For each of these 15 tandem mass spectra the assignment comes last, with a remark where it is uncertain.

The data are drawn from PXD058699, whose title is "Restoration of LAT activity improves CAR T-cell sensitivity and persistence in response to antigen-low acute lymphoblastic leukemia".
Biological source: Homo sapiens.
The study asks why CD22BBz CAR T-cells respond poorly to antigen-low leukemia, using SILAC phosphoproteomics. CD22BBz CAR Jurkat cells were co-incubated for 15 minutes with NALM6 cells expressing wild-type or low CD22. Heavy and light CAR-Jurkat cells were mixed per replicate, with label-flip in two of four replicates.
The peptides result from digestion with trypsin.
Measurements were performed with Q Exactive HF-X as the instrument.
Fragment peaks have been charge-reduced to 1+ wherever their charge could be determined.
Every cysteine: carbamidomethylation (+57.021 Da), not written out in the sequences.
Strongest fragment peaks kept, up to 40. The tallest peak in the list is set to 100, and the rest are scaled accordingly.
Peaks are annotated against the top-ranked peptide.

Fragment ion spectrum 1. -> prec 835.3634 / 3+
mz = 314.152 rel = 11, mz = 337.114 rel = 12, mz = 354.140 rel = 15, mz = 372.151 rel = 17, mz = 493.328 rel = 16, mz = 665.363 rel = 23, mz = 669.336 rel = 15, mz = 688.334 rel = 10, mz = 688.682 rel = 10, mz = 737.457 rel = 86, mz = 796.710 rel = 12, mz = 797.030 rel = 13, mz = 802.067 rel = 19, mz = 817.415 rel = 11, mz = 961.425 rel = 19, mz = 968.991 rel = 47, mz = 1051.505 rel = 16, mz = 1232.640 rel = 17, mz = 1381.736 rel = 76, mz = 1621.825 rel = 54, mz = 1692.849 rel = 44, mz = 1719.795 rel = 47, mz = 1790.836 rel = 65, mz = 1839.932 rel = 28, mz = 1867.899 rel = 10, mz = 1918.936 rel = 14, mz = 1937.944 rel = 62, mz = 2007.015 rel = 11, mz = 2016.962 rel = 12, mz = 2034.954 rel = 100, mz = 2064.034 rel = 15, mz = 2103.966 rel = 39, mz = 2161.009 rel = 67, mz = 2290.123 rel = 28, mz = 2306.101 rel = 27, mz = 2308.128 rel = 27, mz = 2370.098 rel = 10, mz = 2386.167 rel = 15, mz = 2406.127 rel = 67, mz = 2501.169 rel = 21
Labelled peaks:
b5-98	372.151
y5	493.328
y19-98(2+)	968.991
y13	1381.736
y16-98	1621.825
y17-98	1692.849
y16	1719.795
y17	1790.836
y18-98	1839.932
y19	2034.954
y20-98	2103.966
y21-98	2161.009
Putative peptide: TGSGS(ph)PFAGNS(ph)PAR(+6)EGEQDAASLK(+4)
Confidence in the match: more likely than not
Other possibilities: TGS(ph)GSPFAGNS(ph)PAR(+6)EGEQDAASLK(+4) - less likely
The fragments leave the site open.
Taxon: Homo sapiens

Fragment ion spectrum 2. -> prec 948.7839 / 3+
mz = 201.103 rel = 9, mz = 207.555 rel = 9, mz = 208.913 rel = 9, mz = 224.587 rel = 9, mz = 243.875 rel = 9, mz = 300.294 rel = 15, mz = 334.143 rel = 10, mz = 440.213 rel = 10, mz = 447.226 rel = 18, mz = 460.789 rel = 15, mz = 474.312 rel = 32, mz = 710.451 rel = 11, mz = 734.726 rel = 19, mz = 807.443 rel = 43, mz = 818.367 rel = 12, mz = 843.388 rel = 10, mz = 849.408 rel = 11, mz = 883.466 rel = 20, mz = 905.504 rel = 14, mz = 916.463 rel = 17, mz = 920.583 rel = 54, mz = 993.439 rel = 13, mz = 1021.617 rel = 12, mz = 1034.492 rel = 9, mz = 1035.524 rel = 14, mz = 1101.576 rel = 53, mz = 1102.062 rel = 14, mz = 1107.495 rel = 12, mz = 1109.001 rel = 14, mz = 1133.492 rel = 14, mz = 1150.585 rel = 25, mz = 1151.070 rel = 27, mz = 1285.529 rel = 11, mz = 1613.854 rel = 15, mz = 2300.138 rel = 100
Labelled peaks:
b4-98	447.226
y8(2+)	460.789
y4	474.312
y6	710.451
y15(2+)	807.443
y17(2+)	905.504
y8	920.583
y9	1021.617
y21-98(2+)	1101.576
y20(2+)	1102.062
b10-98	1133.492
y21(2+)	1150.585
y15	1613.854
y21	2300.138
Putative peptide: IS(ph)YTPPES(ph)PVPSYASSTPLHVPVPR(+6)
Confidence in the match: about even
Other possibilities: ISYT(ph)PPES(ph)PVPSYASSTPLHVPVPR(+6) - about even
The fragments leave the site open.
Taxon: Homo sapiens

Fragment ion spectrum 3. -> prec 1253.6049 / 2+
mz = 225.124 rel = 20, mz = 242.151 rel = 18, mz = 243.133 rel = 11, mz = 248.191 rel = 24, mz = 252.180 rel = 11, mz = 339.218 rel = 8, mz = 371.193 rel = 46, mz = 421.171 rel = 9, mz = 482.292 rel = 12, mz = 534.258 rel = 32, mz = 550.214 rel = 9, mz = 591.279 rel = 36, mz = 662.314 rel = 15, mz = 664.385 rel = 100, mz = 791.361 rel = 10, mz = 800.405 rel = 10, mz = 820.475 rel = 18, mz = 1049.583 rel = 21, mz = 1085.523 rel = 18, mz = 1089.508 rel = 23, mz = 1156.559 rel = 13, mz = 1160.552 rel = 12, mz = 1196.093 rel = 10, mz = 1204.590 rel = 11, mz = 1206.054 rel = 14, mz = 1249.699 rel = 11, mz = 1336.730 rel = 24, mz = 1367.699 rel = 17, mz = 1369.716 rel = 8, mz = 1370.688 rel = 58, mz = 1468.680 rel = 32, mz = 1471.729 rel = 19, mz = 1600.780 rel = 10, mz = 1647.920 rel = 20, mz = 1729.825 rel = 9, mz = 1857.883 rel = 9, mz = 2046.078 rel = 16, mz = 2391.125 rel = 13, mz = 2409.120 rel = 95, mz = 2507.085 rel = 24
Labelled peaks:
y3	339.218
y6	664.385
y8	820.475
y10	1049.583
y12	1249.699
y13	1336.730
y16	1647.920
y20-98	2046.078
Putative peptide: QFSPTMS(ph)PTLSSITQGVPLDTSK(+4)
Confidence in the match: more likely than not
Other possibilities: QFS(ph)PTMSPTLSSITQGVPLDTSK(+4) - less likely; QFSPT(ph)MSPTLSSITQGVPLDTSK(+4) - less likely
The fragments leave the site open.
Taxon: Homo sapiens

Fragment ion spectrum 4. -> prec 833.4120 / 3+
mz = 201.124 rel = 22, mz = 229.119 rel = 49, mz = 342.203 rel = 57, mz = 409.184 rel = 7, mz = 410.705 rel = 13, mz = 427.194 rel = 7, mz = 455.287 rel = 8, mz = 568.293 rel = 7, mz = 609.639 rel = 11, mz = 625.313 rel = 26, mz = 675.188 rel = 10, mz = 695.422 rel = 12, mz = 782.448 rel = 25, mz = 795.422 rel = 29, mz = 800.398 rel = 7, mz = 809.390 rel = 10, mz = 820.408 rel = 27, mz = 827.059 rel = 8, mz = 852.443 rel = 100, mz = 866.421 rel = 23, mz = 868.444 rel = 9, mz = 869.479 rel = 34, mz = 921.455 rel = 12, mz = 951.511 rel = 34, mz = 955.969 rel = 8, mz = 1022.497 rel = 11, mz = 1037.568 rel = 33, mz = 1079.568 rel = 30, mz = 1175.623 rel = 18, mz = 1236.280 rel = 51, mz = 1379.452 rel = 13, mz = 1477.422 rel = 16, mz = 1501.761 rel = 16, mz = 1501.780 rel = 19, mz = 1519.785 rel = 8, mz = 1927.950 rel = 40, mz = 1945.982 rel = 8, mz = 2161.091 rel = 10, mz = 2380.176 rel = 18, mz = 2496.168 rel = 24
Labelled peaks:
a2	201.124
b2	229.119
b3	342.203
PNGGT internal	427.194
b4	455.287
y7	782.448
y16(2+)	809.390
y8	869.479
y10	1037.568
y16-98	1519.785
y21-98	1945.982
Putative peptide: DLILPNGGTPAGTSS(ph)PASSSSLLNR(+6)
Confidence in the match: more likely than not
Other possibilities: DLILPNGGTPAGTS(ph)SPASSSSLLNR(+6) - less likely; DLILPNGGTPAGT(ph)SSPASSSSLLNR(+6) - less likely
The fragments leave the site open.
Taxon: Homo sapiens

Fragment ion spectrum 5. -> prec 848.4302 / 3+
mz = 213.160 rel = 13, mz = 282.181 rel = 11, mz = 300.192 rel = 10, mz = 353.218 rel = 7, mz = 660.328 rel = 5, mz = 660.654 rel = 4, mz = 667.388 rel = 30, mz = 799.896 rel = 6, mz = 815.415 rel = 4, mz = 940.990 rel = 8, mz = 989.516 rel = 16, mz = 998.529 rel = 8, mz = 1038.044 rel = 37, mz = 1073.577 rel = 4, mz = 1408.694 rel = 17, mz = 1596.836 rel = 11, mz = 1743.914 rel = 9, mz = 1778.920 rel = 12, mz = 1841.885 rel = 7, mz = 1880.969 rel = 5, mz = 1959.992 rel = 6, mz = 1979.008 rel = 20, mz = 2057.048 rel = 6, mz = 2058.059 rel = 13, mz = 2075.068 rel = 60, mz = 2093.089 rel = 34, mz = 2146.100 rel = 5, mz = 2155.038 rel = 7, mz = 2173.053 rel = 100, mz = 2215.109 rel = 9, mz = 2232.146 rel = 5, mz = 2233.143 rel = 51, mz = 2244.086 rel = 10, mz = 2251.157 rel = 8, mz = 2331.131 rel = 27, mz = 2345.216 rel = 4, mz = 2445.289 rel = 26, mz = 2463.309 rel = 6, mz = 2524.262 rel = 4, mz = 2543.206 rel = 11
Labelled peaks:
b2	213.160
b3-18	282.181
b3	300.192
b4-18	353.218
y5	667.388
y15-98(2+)	940.990
y16-98(2+)	989.516
y17-98(2+)	1038.044
y13-98	1596.836
y14-98	1743.914
b16-98	1778.920
y14	1841.885
y15-98	1880.969
y17-98	2075.068
y18-98	2146.100
y17-18	2155.038
y17	2173.053
y19-98	2233.143
y18	2244.086
y19	2331.131
Putative peptide: VLSAPPHFHFGQTNR(+6)T(ph)PEFLR(+6)
Confidence in the match: more likely than not
Other possibilities: VLSAPPHFHFGQT(ph)NR(+6)TPEFLR(+6) - less likely
The fragments leave the site open.
Taxon: Homo sapiens

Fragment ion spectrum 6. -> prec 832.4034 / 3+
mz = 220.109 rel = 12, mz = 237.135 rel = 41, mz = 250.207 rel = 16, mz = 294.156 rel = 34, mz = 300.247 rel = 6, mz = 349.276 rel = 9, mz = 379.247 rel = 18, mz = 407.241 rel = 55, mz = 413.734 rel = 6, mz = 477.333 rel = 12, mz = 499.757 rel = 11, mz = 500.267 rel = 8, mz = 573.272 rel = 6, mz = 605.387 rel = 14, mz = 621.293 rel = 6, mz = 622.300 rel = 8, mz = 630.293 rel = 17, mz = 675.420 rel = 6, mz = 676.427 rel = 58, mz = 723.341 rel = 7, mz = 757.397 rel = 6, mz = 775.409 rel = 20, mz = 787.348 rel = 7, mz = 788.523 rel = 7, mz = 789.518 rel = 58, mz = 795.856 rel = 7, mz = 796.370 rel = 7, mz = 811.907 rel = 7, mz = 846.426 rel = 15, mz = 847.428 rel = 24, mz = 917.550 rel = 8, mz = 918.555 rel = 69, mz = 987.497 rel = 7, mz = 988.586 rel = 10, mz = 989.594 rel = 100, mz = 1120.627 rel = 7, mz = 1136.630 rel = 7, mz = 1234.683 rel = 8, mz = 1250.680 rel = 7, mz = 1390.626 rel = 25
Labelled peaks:
b2	237.135
y2	250.207
b3	294.156
y3	349.276
a4	379.247
b4	407.241
y4	477.333
y5	605.387
y6	676.427
b8-98	775.409
y7	789.518
y15(2+)	811.907
y16-98(2+)	846.426
y8	918.555
y9	989.594
y10	1136.630
y11	1250.680
Putative peptide: VHGLPTTS(ph)PSGMNM(ox)AELAQQVVK(+4)
Confidence in the match: highly likely
Share of listed intensity explained: 71%
Taxon: Homo sapiens

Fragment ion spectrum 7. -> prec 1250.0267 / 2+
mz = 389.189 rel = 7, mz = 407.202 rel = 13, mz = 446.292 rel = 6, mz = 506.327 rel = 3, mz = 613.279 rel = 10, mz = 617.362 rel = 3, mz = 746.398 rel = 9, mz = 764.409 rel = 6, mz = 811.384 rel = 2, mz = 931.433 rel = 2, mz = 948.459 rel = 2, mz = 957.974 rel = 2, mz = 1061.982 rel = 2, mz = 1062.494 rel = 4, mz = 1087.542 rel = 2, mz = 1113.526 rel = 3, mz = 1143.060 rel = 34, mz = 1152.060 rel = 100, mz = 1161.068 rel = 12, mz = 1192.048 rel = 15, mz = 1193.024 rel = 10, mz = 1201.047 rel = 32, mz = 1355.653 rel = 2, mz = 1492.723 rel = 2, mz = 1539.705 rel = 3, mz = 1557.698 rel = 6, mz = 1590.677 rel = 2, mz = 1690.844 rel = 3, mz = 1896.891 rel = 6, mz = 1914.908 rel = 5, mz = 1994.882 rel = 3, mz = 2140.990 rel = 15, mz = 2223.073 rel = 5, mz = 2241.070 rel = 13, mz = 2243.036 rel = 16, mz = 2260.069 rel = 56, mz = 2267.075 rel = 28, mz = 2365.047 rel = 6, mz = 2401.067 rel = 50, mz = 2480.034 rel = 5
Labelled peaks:
b3-18	389.189
b3	407.202
y3	506.327
b5-98	613.279
y4-18	617.362
y5-18	746.398
y5	764.409
b7-98	811.384
y7-98	948.459
y8-98	1062.494
p-98(2+)	1201.047
b12-98	1355.653
y12-98	1492.723
y12	1590.677
y14-98	1690.844
y16-98	1994.882
Putative peptide: ER(+6)DHS(ph)PTPSVFNS(ph)DEER(+6)YR(+6)
Confidence in the match: more likely than not
Other possibilities: ER(+6)DHSPT(ph)PSVFNS(ph)DEER(+6)YR(+6) - less likely
The fragments leave the site open.
Taxon: Homo sapiens

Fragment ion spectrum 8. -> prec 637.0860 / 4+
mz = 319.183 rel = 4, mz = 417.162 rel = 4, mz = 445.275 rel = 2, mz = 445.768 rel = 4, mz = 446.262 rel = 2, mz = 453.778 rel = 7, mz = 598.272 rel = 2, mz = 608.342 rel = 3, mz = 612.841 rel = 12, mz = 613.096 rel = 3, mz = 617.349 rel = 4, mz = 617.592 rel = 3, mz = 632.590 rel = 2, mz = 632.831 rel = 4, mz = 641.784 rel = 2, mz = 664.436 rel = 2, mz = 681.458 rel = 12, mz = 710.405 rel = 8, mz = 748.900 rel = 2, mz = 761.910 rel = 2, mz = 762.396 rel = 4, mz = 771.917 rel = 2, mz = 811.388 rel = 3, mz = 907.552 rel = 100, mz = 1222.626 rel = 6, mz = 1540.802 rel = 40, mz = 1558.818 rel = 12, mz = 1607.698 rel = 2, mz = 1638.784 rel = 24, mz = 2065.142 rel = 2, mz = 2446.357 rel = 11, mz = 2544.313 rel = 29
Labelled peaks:
b3-98	319.183
b3	417.162
y7-18(2+)	445.275
y7-17(2+)	445.768
p-18(4+)	632.590
p-17(4+)	632.831
y5-17	664.436
y5	681.458
y18(3+)	710.405
b7-18	811.388
y7	907.552
b14-98	1540.802
b14	1638.784
Putative peptide: SR(+6)S(ph)PITTNHR(+6)PSPDPEQR(+6)PLR(+6)
Confidence in the match: about even
Other possibilities: S(ph)R(+6)SPITTNHR(+6)PSPDPEQR(+6)PLR(+6) - less likely
The fragments leave the site open.

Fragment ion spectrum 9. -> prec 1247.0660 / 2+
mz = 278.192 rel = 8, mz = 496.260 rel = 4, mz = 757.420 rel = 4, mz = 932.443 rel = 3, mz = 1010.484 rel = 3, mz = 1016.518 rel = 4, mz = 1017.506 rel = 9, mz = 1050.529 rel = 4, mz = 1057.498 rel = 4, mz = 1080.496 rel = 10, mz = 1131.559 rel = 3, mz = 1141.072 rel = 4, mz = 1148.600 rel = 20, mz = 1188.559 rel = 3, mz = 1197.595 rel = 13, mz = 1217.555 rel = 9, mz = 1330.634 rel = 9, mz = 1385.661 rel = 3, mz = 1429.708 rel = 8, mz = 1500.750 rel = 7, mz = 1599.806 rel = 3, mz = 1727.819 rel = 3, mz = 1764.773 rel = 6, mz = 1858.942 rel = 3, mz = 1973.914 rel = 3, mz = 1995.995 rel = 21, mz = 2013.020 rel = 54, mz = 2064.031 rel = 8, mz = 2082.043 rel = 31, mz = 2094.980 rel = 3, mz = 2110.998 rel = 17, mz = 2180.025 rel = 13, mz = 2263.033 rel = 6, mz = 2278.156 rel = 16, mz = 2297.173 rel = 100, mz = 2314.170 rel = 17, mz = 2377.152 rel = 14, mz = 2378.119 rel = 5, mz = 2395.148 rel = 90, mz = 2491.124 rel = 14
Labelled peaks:
y4	496.260
y6	757.420
b9	1010.484
y8	1017.506
y12-98	1385.661
y15-98	1727.819
y18-17	2094.980
Putative peptide: T(ph)LSPGK(+4)ENVS(ph)ALDMEK(+4)ESEEK(+4)
Confidence in the match: about even
Other possibilities: TLS(ph)PGK(+4)ENVS(ph)ALDMEK(+4)ESEEK(+4) - less likely; T(ph)LS(ph)PGK(+4)ENVSALDMEK(+4)ESEEK(+4) - less likely
The fragments leave the site open.
Taxon: Homo sapiens

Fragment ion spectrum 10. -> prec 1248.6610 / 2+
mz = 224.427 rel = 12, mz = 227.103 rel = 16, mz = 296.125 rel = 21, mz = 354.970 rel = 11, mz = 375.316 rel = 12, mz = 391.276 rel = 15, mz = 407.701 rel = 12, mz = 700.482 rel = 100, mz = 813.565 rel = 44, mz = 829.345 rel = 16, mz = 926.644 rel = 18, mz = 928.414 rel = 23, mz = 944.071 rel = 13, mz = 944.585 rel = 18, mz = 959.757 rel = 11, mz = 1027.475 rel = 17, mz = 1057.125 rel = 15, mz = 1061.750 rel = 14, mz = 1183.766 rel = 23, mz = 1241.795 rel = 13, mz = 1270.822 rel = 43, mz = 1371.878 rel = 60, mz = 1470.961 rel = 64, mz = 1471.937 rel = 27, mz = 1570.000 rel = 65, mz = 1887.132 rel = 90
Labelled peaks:
PE internal	227.103
y3	391.276
y6	700.482
y7	813.565
b8-98	829.345
y8	926.644
b9-98	928.414
y18(2+)	944.071
b10-98	1027.475
y20(2+)	1057.125
y11	1183.766
y12	1270.822
y13	1371.878
y14	1470.961
y15	1570.000
y18	1887.132
Putative peptide: SES(ph)PEPGYVVTSSGLLLPVLLPR(+6)
Confidence in the match: about even
Other possibilities: S(ph)ESPEPGYVVTSSGLLLPVLLPR(+6) - about even
The fragments leave the site open.
Taxon: Homo sapiens

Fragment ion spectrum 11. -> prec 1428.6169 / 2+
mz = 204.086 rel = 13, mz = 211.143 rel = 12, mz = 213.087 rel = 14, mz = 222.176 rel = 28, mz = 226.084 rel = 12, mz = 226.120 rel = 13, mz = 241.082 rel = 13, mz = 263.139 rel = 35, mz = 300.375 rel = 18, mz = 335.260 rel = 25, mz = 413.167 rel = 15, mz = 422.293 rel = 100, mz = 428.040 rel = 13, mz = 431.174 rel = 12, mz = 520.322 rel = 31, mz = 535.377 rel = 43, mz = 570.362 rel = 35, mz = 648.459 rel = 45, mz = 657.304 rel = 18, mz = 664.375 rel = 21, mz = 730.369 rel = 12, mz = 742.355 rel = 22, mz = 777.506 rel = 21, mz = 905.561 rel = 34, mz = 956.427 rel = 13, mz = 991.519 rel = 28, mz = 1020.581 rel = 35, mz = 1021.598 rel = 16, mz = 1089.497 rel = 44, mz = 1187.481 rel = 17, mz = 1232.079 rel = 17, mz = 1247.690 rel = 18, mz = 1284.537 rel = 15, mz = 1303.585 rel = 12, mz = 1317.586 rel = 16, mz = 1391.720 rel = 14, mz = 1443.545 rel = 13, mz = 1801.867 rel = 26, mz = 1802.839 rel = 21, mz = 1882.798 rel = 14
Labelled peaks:
y2	222.176
y3	335.260
y4	422.293
y5	535.377
y6	648.459
y7	777.506
y8	905.561
b9-98	956.427
y9	1020.581
y16	1802.839
Putative peptide: VVIDS(ph)DTEDSGS(ph)DENLDQELLSLAK(+4)
Confidence in the match: less likely
Other possibilities: VVIDSDTEDS(ph)GS(ph)DENLDQELLSLAK(+4) - less likely; VVIDSDT(ph)EDSGS(ph)DENLDQELLSLAK(+4) - less likely; VVIDS(ph)DTEDS(ph)GSDENLDQELLSLAK(+4) - less likely
The fragments leave the site open.

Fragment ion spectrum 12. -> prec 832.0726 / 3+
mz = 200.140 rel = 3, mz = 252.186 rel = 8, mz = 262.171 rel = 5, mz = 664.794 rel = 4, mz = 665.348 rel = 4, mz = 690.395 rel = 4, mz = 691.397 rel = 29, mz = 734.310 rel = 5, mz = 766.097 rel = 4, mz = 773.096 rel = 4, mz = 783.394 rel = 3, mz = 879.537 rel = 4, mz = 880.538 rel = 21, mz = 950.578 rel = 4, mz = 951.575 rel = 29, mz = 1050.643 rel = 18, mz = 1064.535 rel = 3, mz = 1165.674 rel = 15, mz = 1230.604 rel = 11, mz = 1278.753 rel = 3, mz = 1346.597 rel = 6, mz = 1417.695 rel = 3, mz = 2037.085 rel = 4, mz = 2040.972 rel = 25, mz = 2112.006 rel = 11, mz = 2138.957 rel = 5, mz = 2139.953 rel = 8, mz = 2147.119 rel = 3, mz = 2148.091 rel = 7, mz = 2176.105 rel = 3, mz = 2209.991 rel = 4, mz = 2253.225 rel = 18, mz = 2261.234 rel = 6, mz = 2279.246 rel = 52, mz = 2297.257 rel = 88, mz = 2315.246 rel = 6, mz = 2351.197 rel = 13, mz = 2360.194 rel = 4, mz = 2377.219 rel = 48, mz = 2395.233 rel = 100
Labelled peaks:
y2	252.186
b2	262.171
y6	691.397
y8	880.538
y9	951.575
y10	1050.643
y11	1165.674
y12	1278.753
b11-98	1346.597
Putative peptide: K(+4)ES(ph)K(+4)EEETS(ph)IDVAGK(+4)PNEVTK(+4)
Confidence in the match: about even
Other possibilities: K(+4)ES(ph)K(+4)EEET(ph)SIDVAGK(+4)PNEVTK(+4) - less likely; K(+4)ESK(+4)EEET(ph)S(ph)IDVAGK(+4)PNEVTK(+4) - less likely
The fragments leave the site open.
Taxon: Homo sapiens

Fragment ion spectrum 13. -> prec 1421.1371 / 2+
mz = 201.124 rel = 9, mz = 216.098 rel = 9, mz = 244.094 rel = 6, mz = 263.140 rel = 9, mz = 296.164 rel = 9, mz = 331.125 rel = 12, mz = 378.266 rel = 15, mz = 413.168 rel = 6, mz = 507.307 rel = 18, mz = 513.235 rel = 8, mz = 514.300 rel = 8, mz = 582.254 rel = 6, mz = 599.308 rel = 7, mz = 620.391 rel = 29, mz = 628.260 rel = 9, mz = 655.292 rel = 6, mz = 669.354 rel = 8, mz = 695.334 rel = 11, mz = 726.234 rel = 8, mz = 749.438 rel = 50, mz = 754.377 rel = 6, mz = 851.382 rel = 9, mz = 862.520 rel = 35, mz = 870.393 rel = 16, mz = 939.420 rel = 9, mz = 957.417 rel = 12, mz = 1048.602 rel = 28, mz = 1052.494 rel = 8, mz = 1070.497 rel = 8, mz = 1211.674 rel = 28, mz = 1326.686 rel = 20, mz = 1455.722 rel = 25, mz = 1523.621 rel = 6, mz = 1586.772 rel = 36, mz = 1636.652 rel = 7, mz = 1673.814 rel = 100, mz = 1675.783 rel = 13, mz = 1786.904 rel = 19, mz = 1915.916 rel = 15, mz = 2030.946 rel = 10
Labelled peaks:
b2	201.124
QD-28 internal	216.098
QD internal	244.094
QDS internal	331.125
y3	378.266
y4	507.307
b5-98	513.235
y5	620.391
y6	749.438
y7	862.520
b9-98	957.417
y8	1048.602
b10-98	1070.497
y9	1211.674
y10	1326.686
y11	1455.722
y12	1586.772
y13	1673.814
y14	1786.904
y15	1915.916
y16	2030.946
Putative peptide: SIS(ph)QDSLDELSMEDYWIELENIK(+4)
Confidence in the match: more likely than not
Other possibilities: SISQDS(ph)LDELSMEDYWIELENIK(+4) - less likely
The fragments leave the site open.
Taxon: Homo sapiens

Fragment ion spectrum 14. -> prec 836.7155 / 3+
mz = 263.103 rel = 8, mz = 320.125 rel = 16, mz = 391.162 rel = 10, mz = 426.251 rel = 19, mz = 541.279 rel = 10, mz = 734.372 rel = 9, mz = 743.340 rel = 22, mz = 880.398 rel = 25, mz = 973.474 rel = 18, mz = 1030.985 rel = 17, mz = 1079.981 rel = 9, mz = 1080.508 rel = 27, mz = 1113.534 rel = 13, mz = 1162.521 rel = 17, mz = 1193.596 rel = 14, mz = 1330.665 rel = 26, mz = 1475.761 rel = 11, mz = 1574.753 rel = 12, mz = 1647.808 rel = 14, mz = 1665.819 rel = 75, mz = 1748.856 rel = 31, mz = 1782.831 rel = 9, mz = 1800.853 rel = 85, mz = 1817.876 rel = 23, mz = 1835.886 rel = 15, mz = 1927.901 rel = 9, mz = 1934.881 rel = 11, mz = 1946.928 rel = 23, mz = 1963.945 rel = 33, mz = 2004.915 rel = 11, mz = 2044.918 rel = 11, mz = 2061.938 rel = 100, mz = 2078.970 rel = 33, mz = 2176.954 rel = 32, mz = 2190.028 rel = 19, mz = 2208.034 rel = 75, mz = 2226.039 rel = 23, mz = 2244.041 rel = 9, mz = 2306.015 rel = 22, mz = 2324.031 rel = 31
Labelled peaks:
FD internal	263.103
FDG internal	320.125
FDGA internal	391.162
y4	426.251
y5	541.279
y13(2+)	734.372
y7	743.340
y8	880.398
y10	1080.508
y21-98(2+)	1113.534
y21(2+)	1162.521
y11	1193.596
y12	1330.665
y15-18	1647.808
y15	1665.819
y16-98	1748.856
y17-98	1835.886
y19-98	1963.945
y18	2004.915
y19-17	2044.918
y19	2061.938
y20-98	2078.970
y20	2176.954
y21-98	2226.039
y21-18	2306.015
y21	2324.031
Putative peptide: AIFDGAST(ph)PTHHLSLHSDDSSTK(+4)
Confidence in the match: more likely than not
Other possibilities: AIFDGAS(ph)TPTHHLSLHSDDSSTK(+4) - less likely
The fragments leave the site open.
Taxon: Homo sapiens

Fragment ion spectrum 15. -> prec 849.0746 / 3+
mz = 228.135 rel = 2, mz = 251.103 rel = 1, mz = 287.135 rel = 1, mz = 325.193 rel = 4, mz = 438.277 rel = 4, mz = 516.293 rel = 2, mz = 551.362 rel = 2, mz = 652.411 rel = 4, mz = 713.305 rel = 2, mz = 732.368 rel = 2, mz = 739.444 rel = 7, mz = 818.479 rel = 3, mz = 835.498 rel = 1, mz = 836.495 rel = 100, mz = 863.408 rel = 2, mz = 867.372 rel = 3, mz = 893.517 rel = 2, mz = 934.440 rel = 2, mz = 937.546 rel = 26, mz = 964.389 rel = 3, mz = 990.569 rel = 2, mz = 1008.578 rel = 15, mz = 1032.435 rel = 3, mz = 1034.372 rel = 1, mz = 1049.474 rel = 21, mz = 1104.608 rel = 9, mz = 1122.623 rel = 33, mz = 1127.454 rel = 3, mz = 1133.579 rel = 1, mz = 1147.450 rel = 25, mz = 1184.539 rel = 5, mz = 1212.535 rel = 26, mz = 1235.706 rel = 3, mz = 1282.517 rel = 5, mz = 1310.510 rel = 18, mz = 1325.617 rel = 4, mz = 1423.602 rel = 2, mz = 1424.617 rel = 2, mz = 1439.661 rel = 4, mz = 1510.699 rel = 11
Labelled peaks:
IN internal	228.135
NAT internal	287.135
y3	325.193
y4	438.277
b5-98	516.293
y5	551.362
y6	652.411
b7-98	732.368
y7	739.444
y8-18	818.479
y8	836.495
b8-98	863.408
b9-98	934.440
y9	937.546
y10-18	990.569
y10	1008.578
b10-98	1049.474
y11-18	1104.608
y11	1122.623
b10	1147.450
b11-98	1212.535
y12	1235.706
a11	1282.517
b11	1310.510
b12-98	1325.617
b12	1423.602
b12 isotope	1424.617
b13-98	1439.661
b14-98	1510.699
Putative peptide: LS(ph)PVHSEMADYINATPSTLLGSR(+6)
Confidence in the match: highly likely
Other possibilities: LSPVHS(ph)EMADYINATPSTLLGSR(+6) - less likely
The fragments leave the site open.
Share of listed intensity explained: 93%
Taxon: Homo sapiens